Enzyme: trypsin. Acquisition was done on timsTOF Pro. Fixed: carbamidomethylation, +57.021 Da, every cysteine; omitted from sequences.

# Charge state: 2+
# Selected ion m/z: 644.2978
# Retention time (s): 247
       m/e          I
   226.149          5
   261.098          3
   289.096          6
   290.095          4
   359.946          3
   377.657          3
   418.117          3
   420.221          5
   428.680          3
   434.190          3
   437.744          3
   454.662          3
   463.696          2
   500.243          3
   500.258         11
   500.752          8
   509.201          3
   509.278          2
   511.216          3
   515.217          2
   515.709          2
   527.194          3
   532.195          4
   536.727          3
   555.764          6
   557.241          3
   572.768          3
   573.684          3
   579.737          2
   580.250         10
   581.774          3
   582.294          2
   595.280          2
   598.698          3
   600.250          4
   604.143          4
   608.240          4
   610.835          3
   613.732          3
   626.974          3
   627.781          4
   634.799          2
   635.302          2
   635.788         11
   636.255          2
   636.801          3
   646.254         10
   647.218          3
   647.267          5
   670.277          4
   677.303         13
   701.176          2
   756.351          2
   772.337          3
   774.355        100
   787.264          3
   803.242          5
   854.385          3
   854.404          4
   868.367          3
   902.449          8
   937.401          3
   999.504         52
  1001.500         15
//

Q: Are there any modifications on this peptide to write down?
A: No.

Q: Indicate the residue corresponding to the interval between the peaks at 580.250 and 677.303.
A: Here the gap is 97.053, a match for proline (P) with its residue mass of 97.053.

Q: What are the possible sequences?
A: CQPKPPCCIK, secure, 99%

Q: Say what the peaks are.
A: 774.355 -> y6, 999.504 -> y8, 677.303 -> y5, 500.258 -> y8²⁺, 635.788 -> precursor-NH3²⁺, 580.250 -> y4, 902.449 -> y7, 555.764 -> y9-NH3²⁺, 289.096 -> b2, 420.221 -> y3, 868.367 -> b7, 418.117 -> internal-PCC, 261.098 -> a2, 635.302 -> precursor-H2O²⁺

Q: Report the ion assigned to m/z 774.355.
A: At m/z 774.355: y6, corresponding to the last 6 residues (PPCCIK), charge 1+.

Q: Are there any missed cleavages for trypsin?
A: Zero.